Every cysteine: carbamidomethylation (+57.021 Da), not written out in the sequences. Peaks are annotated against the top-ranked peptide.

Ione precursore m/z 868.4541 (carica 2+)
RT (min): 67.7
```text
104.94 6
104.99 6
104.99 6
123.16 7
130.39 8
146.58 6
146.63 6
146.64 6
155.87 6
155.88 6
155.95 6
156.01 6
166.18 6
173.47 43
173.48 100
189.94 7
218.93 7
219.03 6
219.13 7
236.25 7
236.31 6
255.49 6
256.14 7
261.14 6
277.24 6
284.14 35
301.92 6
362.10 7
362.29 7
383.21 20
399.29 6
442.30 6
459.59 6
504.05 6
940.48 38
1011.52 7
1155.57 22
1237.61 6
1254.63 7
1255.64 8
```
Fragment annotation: y(8) 940.48, y(9) +A 1011.52, y(11) +GS 1155.57, y(12) +V 1254.63, y(12)-NH3 1237.61, y(12) isotope 1255.64
Best candidate: VVPWVGSAPPDVVEER
Certainty: highly likely, 90%
Could also be: n/a
Theoretical neutral mass: 1734.8941 Da
Precursor mass error: -0.3 ppm
Matched intensity: 18%
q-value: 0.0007
From protein: histidine kinase (DVU_3062, Q726P4)
Location: 110-125
Species: Nitratidesulfovibrio vulgaris
Neutral mass: 1734.894 Da
Stretches of unproven order: V1-W4, G6-S7, P9-R16

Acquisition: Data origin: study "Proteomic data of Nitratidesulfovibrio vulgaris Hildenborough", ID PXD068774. The sample under study is from Nitratidesulfovibrio vulgaris str. Hildenborough. The study examines how the sulfonamide antibiotic sulfamethoxazole (SMX) affects the physiology and proteome of the sulfate-reducing bacterium Nitratidesulfovibrio vulgaris Hildenborough, which transforms SMX anaerobically. Triplicate cultures grown on hydrogen plus acetate with sulfate, with or without 100 µM SMX, and SMX cultures grown with lactate and sulfate were harvested in stationary phase for label-free shotgun proteomics. Recorded for this sample: strain: Hildenborough DSM 644; material: whole cell pellet; treatment: no sulfamethoxazole; dose: 0 µM; medium: hydrogen, acetate, sulfate; time: day 31, late stationary phase; extract: tryptic digest of crude extract. The protein sample was treated with trypsin for digestion. The measurements used Orbitrap Fusion as the mass spectrometer and HCD for fragmentation.